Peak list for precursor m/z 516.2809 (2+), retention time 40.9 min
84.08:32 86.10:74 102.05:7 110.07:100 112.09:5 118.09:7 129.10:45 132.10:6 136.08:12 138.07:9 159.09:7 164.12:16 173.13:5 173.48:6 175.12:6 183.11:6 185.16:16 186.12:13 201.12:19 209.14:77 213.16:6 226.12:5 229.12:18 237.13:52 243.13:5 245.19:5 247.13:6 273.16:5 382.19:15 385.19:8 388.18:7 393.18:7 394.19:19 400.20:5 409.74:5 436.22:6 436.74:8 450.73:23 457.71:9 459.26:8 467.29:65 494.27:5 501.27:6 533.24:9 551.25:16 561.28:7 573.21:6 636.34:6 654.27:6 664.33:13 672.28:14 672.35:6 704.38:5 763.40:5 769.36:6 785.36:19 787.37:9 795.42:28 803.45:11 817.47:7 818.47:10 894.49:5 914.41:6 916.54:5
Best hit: HVYSGKDLI [secure, 99%]
Elemental formula: C47H74N12O14 | Backbone bonds with an ion: 6 of 8 | Organism: Homo sapiens | Neutral mass: 1030.547 Da
Marked peaks: 84.08 imm(K-NH3); 86.10 imm(L/I); 110.07 imm(H); 132.10 y1; 136.08 imm(Y); 186.12 int. GK; 201.12 int. DL-CO; 209.14 a2; 229.12 int. DL; 237.13 b2; 245.19 y2; 273.16 int. SGK; 382.19 b3-H2O; 385.19 b7-H2O^2; 388.18 int. SGKD; 394.19 b7^2; 400.20 b3; 436.22 int. YSGK; 450.73 b8^2; 672.35 b6; 769.36 b7-H2O; 787.37 b7; 795.42 y7; 894.49 y8

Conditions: The biological material was derived from Homo sapiens. Experimental condition: run type: fraction series; strain: SK-N-MC expressing HLA-A*02:01; material: cells; health: Ewing sarcoma; treatment: interferon gamma; dose: 100 IU/mL; time: 24 h; extract: HLA class I peptides (bb7.2 immunoprecipitation); fraction: 7. Prep note: protease digestion skipped. Recorded with HCD fragmentation (instrument: Orbitrap Fusion).